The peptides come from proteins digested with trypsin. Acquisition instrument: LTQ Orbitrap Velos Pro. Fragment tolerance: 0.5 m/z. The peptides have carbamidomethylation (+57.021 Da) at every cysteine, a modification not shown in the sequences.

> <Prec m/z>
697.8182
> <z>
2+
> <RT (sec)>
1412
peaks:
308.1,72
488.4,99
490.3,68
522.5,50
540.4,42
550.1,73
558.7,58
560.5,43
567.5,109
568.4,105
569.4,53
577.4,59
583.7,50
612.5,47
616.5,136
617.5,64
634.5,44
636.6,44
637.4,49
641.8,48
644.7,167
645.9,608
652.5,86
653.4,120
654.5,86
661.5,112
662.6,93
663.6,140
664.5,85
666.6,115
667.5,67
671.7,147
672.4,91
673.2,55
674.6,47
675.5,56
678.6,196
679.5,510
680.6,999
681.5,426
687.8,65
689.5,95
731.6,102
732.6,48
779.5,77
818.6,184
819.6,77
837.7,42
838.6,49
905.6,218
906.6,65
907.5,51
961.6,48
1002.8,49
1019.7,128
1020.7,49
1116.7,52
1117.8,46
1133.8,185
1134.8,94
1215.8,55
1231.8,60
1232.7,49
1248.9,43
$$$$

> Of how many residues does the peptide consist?
A total of 12 residues.

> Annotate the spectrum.
488.4 (y4); 616.5 (y5); 731.6 (y6); 818.6 (y7); 905.6 (y8); 1019.7 (y9); 1133.8 (y10); 567.5 (y10++); 490.3 (b4); 577.4 (b5); 779.5 (b7); 907.5 (b8); 1116.7 (y10-NH3); 560.5 (b5-NH3); 1231.8 (b11-NH3); 617.5 (y5 isotope); 732.6 (y6 isotope); 819.6 (y7 isotope); 906.6 (y8 isotope); 1020.7 (y9 isotope); 1117.8 (y10-NH3 isotope); 1134.8 (y10 isotope); 1232.7 (b11-NH3 isotope)

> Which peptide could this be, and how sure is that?
FNNNSSDQNNLK
Est. probability: 0.99